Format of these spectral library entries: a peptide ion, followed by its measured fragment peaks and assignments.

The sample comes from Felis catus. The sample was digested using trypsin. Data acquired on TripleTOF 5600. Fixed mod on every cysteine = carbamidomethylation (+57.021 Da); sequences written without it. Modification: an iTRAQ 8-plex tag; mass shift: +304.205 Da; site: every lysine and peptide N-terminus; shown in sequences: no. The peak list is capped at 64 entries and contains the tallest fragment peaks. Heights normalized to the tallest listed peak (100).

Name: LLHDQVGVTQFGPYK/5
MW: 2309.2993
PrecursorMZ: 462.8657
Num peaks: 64
101.070 12 imm(Q)
103.055 10
110.072 70 imm(H)
112.112 26
127.088 24
128.073 12
136.077 43 imm(Y)
139.087 17
141.092 12
143.096 17
143.109 22
145.101 29
147.109 16
153.107 31
155.082 23
157.097 10
161.110 12
183.113 11
184.109 16
201.184 68
203.184 29
205.190 20
212.102 67
219.190 27
219.202 16
221.197 21
223.147 11
223.199 17
230.129 13
231.120 13
233.137 16
241.152 33
244.094 11
253.089 21
269.153 17
304.226 12
305.210 40 tag ion
331.175 14
332.171 13
334.721 15 b3++
359.164 19
366.182 16
381.153 15 int. HDQ
390.296 16 a1
418.295 89 b1
440.275 10
442.266 15
451.313 64 y1
451.328 46
456.252 12
503.388 14 a2
530.369 10
531.378 80 b2
562.357 12
579.378 11
614.370 19 y2
668.411 10
711.446 15 y3
783.465 100 b4
800.497 24
911.536 47 b5
982.614 13
1010.581 12 b6
1067.618 25 b7
Chance of being right: 99%

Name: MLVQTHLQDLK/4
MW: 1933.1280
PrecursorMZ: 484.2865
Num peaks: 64
104.053 7 imm(M)
110.072 38 imm(H)
139.088 10
141.094 11
143.101 13
143.115 7
145.108 10
147.113 6
149.118 10
159.104 7
185.171 9
201.185 22
203.186 11
205.191 14
219.196 23
221.198 12
223.159 9
223.207 9
239.114 22 int. TH
251.150 10 int. HL
304.225 8
305.199 8
305.213 33 tag ion
305.214 25
322.158 6
323.140 6
349.170 10
350.148 14
352.196 10 int. THL
367.177 9
408.248 10
408.263 12 a1
420.235 8
435.246 7
436.250 100 b1
436.279 9
438.246 8
450.317 7
451.313 45 y1
451.333 22
452.259 9
452.284 14
480.259 10
494.237 8
521.344 10 a2
549.315 17
549.334 40 b2
564.397 12 y2
590.303 6
595.282 11
608.354 8
648.418 9
679.420 14 y3
701.381 6
706.323 8
723.360 6
760.438 6
776.454 7 b4
790.466 7 y4-NH3
807.481 14 y4
859.513 8
877.506 7 b5
920.579 13 y5
1370.726 9 b9
Chance of being right: 99%

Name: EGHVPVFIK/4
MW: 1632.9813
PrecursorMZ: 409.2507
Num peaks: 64
103.054 14
110.071 75 imm(H)
129.103 12
130.089 10
139.091 15
141.094 21
143.109 12
145.104 18
147.114 13
157.096 12
158.093 12
159.103 13
160.091 10
163.102 15
169.134 75
175.118 12
197.128 41
201.185 25
203.184 40
203.196 12
205.189 42
205.210 11
213.088 29
215.138 9
219.200 16
221.194 30
221.207 10
223.204 21
300.672 46
305.202 14
305.208 33 tag ion
305.220 22
314.174 16
323.220 12
350.211 13
364.203 33 b4++
364.236 10
374.241 19
392.241 9
395.203 9
406.267 13
412.728 10 b5++
434.246 35 b1
434.275 11
451.288 13
451.313 100 y1
461.299 33
463.273 10 a2
490.276 12
491.247 25
491.274 98 b2
492.294 12
508.293 9
560.378 9
600.323 34
600.351 28
627.329 9
628.306 24
628.328 73
628.332 77 b3
628.348 51
699.405 21
727.378 28
727.414 26
Chance of being right: 99%

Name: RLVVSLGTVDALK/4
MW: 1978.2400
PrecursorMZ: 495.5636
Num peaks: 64
102.054 11
110.072 36
130.081 12
141.095 17
143.108 16
145.111 18
147.114 16
149.118 14
153.108 28
157.136 13
159.087 13
163.106 16
173.129 13
201.185 54
203.184 38
205.193 25
215.121 24
219.199 29
221.194 22
223.199 18
253.090 12
258.138 13
305.205 18
317.211 16
323.232 25
372.782 15
376.248 33
418.293 23
430.306 11
444.288 18
451.308 100
451.332 63
472.835 12
478.340 10
486.820 16 b6++
487.336 18
505.281 19
515.351 39
529.378 12
532.362 12
564.403 20 y2
565.356 14
565.857 25 b8++
566.342 17
656.436 13 b3-NH3
672.912 14 b10++
673.445 13
719.402 13
744.541 13 a4
772.525 23
772.535 23 b4
831.601 14
841.546 19
841.558 30 b5-H2O
859.557 55 b5
859.613 16
945.657 10
1029.642 38
1029.678 19 b7
1086.726 12
1102.744 20
1112.728 11 b8-H2O
1112.736 33
1130.708 21 b8
Chance of being right: 99%

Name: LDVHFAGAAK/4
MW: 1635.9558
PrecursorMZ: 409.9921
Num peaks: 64
110.071 90 imm(H)
110.082 7
129.103 5
130.087 6
136.075 22
139.084 6
141.094 4
143.104 5
145.102 7
147.110 9
149.116 5
153.105 27
157.100 5
163.101 6
175.115 7
188.154 5
190.151 5
191.115 4
201.172 5
201.185 23
203.182 22
203.192 4
205.192 19
209.137 6
213.112 4
219.113 4
219.191 15
221.192 11
223.199 7
237.131 8
257.142 4
276.135 4 int. FAG
285.134 7
305.210 12
305.226 5
313.131 5
362.227 5
374.241 5
390.298 5 a1
392.244 4
395.211 6
418.277 4
418.299 13 b1
435.320 6
440.277 11
450.296 4
451.308 32
451.324 9 y1
522.351 6 y2
532.315 7
533.310 64
533.326 100 b2
604.388 18 a3
632.374 46
632.398 53 b3
632.421 8
741.435 7
741.446 8
767.441 5
769.439 11
769.446 33 b4
769.458 14
888.515 6
1044.571 8 b7
Chance of being right: 99%